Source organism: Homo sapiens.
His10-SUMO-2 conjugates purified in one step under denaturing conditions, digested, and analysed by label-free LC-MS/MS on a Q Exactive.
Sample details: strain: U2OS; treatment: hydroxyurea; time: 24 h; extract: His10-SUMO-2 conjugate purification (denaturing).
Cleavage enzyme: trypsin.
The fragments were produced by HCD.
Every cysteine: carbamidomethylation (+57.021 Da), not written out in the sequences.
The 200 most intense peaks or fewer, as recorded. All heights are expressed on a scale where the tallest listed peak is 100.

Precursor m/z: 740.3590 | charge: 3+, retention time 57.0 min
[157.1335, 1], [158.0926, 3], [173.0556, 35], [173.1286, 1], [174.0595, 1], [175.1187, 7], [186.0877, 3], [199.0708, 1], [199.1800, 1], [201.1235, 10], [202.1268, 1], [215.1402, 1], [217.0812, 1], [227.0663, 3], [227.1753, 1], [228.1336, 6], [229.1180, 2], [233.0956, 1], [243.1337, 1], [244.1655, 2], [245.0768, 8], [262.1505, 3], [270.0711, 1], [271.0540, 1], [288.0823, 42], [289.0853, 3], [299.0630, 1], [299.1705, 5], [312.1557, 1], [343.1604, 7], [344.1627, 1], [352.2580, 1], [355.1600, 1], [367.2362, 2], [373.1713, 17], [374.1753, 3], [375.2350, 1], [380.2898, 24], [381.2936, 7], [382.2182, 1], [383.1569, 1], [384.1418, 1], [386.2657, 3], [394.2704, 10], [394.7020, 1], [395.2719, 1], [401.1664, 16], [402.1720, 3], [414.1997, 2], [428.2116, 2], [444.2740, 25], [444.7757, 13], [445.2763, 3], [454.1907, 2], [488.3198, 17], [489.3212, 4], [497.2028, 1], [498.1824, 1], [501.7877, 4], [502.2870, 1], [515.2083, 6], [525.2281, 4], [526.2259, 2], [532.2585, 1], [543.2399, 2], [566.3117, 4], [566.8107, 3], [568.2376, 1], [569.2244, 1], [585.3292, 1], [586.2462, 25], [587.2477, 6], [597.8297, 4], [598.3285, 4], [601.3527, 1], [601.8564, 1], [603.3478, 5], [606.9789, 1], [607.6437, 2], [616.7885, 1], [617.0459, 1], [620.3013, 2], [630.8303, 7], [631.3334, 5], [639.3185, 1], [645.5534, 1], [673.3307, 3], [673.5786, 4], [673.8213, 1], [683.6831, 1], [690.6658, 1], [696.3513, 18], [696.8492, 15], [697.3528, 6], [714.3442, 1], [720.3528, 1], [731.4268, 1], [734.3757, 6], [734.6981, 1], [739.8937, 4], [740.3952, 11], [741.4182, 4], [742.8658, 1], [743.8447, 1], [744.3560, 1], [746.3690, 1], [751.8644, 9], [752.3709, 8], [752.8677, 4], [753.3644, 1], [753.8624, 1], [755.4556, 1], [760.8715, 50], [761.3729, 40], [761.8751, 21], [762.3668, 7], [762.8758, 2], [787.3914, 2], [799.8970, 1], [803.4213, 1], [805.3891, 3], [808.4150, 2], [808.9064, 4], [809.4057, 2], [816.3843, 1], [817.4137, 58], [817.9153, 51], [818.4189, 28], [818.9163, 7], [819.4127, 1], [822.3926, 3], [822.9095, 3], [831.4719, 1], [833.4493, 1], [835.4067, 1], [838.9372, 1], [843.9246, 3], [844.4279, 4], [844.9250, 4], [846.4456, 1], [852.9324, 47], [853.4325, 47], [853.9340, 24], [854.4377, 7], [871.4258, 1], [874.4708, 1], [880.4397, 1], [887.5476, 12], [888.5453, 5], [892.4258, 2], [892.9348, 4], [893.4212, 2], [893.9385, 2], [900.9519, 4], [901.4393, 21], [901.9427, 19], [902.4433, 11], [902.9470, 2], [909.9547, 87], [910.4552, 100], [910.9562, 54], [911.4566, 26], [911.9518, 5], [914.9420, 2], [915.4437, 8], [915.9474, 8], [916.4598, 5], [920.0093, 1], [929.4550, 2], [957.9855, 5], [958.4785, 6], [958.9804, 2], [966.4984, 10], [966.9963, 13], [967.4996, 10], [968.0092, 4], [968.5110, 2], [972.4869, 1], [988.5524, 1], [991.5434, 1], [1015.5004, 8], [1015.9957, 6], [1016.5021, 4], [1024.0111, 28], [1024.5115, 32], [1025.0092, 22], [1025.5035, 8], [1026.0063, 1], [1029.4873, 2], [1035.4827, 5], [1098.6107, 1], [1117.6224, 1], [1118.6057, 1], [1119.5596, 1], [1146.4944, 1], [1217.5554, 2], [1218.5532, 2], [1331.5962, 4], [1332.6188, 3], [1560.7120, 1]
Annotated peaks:
m/z 158.0926: y1-NH3
m/z 173.0556: b1
m/z 173.1286: internal-IS-CO
m/z 174.0595: b1 isotope
m/z 175.1187: y1
m/z 186.0877: internal-NA
m/z 199.1800: internal-LI-CO
m/z 201.1235: internal-IS
m/z 202.1268: internal-IS isotope
m/z 215.1402: internal-IE-CO
m/z 217.0812: internal-ED-CO
m/z 227.0663: internal-ED-H2O
m/z 227.1753: internal-LI
m/z 228.1336: internal-IN
m/z 229.1180: internal-DI
m/z 243.1337: internal-IE
m/z 245.0768: internal-ED
m/z 262.1505: y2
m/z 270.0711: b2-H2O
m/z 288.0823: b2
m/z 289.0853: b2 isotope
m/z 299.1705: internal-INA
m/z 343.1604: internal-DIN
m/z 344.1627: internal-DIN isotope
m/z 373.1713: a3
m/z 374.1753: internal-IEM
m/z 375.2350: y3
m/z 383.1569: b3-H2O
m/z 401.1664: b3
m/z 402.1720: b3 isotope
m/z 414.1997: internal-DINA
m/z 428.2116: internal-NAIE
m/z 444.2740: y7++
m/z 444.7757: y7++ isotope
m/z 445.2763: y7++ 2nd isotope
m/z 488.3198: y4
m/z 489.3212: y4 isotope
m/z 497.2028: b4-H2O
m/z 498.1824: b4-NH3
m/z 501.7877: y8++
m/z 502.2870: y8++ isotope
m/z 515.2083: b4
m/z 566.3117: y9++
m/z 566.8107: y9++ isotope
m/z 568.2376: b5-H2O
m/z 569.2244: b5-NH3
m/z 585.3292: y5-H2O
m/z 586.2462: b5
m/z 587.2477: b5 isotope
m/z 603.3478: y5
m/z 630.8303: y10++
m/z 631.3334: y10++ isotope
m/z 696.3513: y11++
m/z 696.8492: y11++ isotope
m/z 697.3528: y11++ 2nd isotope
m/z 751.8644: y12-H2O++
m/z 752.3709: y12-H2O++ isotope
m/z 752.8677: y12-H2O++ 2nd isotope
m/z 753.3644: y12-H2O++ 3rd isotope
m/z 760.8715: y12++
m/z 761.3729: y12++ isotope
m/z 761.8751: y12++ 2nd isotope
m/z 808.4150: y13-H2O++
m/z 808.9064: y13-NH3++
m/z 809.4057: y13-NH3++ isotope
m/z 817.4137: y13++
m/z 817.9153: y13++ isotope
m/z 818.4189: y13++ 2nd isotope
m/z 818.9163: y13++ 3rd isotope
m/z 843.9246: y14-H2O++
m/z 844.4279: y14-H2O++ isotope
m/z 844.9250: y14-H2O++ 2nd isotope
m/z 852.9324: y14++
m/z 853.4325: y14++ isotope
m/z 853.9340: y14++ 2nd isotope
m/z 854.4377: y14++ 3rd isotope
m/z 887.5476: y7
m/z 888.5453: y7 isotope
m/z 900.9519: y15-H2O++
m/z 901.4393: y15-NH3++
m/z 901.9427: y15-NH3++ isotope
m/z 902.4433: y15-NH3++ 2nd isotope
m/z 902.9470: y15-NH3++ 3rd isotope
m/z 909.9547: y15++
m/z 910.4552: y15++ isotope
m/z 910.9562: y15++ 2nd isotope
m/z 911.4566: y15++ 3rd isotope
m/z 957.9855: y16-NH3++
m/z 966.4984: y16++
m/z 966.9963: y16++ isotope
m/z 967.4996: y16++ 2nd isotope
m/z 968.0092: y16++ 3rd isotope
m/z 1015.5004: y17-NH3++
m/z 1015.9957: y17-NH3++ isotope
m/z 1016.5021: y17-NH3++ 2nd isotope
m/z 1024.0111: y17++
m/z 1024.5115: y17++ isotope
m/z 1025.0092: y17++ 2nd isotope
m/z 1025.5035: y17++ 3rd isotope
Match: (carb)-EDINAIEMEEDKRDLISR
P(correct): 99%
Close rivals: nothing close
Mods: carbamylation on the N-terminus; Molecular formula: C90H151N27O36S; Theoretical neutral mass: 2218.0536 Da; Explained intensity: 84%; Neutral mass: 2218.055 Da; Order not shown by the fragments: K12-R13